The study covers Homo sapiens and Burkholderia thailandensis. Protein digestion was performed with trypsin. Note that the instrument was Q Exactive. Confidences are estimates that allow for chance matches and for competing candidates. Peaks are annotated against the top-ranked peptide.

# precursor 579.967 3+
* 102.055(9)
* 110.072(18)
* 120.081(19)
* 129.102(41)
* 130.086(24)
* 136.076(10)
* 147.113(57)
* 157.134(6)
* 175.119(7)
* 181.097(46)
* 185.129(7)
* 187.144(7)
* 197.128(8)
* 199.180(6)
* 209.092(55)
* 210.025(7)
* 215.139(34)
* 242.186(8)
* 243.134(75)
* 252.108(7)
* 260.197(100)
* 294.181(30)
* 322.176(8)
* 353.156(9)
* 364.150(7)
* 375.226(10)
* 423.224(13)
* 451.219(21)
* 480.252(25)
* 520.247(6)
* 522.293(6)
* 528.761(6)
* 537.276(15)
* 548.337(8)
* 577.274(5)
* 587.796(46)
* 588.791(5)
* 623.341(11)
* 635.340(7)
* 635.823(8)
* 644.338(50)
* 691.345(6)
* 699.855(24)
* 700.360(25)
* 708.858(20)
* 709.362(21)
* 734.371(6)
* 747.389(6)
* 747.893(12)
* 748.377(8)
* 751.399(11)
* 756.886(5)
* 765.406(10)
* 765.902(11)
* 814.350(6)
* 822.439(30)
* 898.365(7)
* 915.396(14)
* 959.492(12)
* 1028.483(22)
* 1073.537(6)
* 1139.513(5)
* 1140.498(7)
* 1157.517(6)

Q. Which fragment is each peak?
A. 147.113 [y1]; 260.197 [y2]; 375.226 [y3]; 522.293 [y4]; 623.341 [y5]; 751.399 [y6]; 822.439 [y7]; 959.492 [y8]; 480.252 [y8(2+)]; 1073.537 [y9]; 537.276 [y9(2+)]; 587.796 [y10(2+)]; 644.338 [y11(2+)]; 708.858 [y12(2+)]; 765.406 [y13(2+)]; 209.092 [b2]; 322.176 [b3]; 451.219 [b4]; 129.102 [y1-H2O]; 130.086 [y1-NH3]; 242.186 [y2-H2O]; 734.371 [y6-NH3]; 528.761 [y9-NH3(2+)]; 635.823 [y11-NH3(2+)]; 699.855 [y12-H2O(2+)]; 756.886 [y13-NH3(2+)]; 181.097 [a2]; 294.181 [a3]; 423.224 [a4]; 187.144 [internal LT-CO]; 197.128 [internal LT-H2O]; 215.139 [internal LT]; 243.134 [internal LE]; 252.108 [internal NH]; 353.156 [internal TNH]; 364.150 [internal TFD]; 102.055 [immonium E]; 110.072 [immonium H]; 120.081 [immonium F]; 700.360 [y12-H2O(2+) M+1]; 709.362 [y12(2+) M+1]; 765.902 [y13(2+) M+1]

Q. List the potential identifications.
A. (-17.03)-QPLELTNHAQTFDIK
ID confidence: very strong
Alternative assignments: -

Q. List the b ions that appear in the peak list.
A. b2, b3 and b4.